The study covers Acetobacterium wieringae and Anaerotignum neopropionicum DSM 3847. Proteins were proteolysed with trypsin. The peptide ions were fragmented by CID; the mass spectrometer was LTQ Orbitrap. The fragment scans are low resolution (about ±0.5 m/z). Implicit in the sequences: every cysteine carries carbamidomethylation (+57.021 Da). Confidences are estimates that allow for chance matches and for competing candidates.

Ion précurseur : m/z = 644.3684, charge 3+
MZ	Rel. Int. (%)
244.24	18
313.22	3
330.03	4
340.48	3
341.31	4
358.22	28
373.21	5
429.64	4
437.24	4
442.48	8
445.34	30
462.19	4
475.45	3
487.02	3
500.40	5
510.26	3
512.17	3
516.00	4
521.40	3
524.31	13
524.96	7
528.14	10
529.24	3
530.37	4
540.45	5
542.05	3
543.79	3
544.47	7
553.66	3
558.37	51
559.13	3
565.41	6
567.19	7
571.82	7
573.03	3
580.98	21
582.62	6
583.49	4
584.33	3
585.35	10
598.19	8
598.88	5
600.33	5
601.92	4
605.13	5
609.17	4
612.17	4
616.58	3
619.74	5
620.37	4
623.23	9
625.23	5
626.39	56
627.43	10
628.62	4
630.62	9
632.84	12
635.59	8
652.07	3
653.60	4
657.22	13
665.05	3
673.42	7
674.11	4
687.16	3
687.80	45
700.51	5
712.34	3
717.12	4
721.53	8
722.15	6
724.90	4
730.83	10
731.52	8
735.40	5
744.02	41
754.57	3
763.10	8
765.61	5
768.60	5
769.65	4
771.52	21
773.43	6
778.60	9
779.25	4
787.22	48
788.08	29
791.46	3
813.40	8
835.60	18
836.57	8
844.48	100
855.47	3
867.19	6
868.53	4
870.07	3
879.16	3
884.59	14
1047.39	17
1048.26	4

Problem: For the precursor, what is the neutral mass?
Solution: In daltons, 1930.083, from (m/z − 1.00728) × 3.

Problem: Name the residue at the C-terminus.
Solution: Residue: lysine (K).

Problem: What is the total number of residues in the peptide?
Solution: Number of residues: 17.

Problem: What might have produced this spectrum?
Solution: TEIKDIIAYLNVLSNPK, probability 0.98

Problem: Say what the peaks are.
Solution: 244.24 [y2] | 358.22 [y3] | 445.34 [y4] | 558.37 [y5] | 771.52 [y7] | 730.83 [y13 2+] | 700.51 [b6] | 813.40 [b7] | 580.98 [b10 2+] | 687.80 [b12 2+] | 744.02 [b13 2+] | 787.22 [b14 2+] | 844.48 [b15 2+] | 778.60 [b14-H2O 2+] | 835.60 [b15-H2O 2+] | 524.31 [y9 2+ or b9 2+] | 884.59 [y8 or b8]

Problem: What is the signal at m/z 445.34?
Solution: Identity of m/z 445.34: y4 - the last 4 residues (SNPK), charge 1+.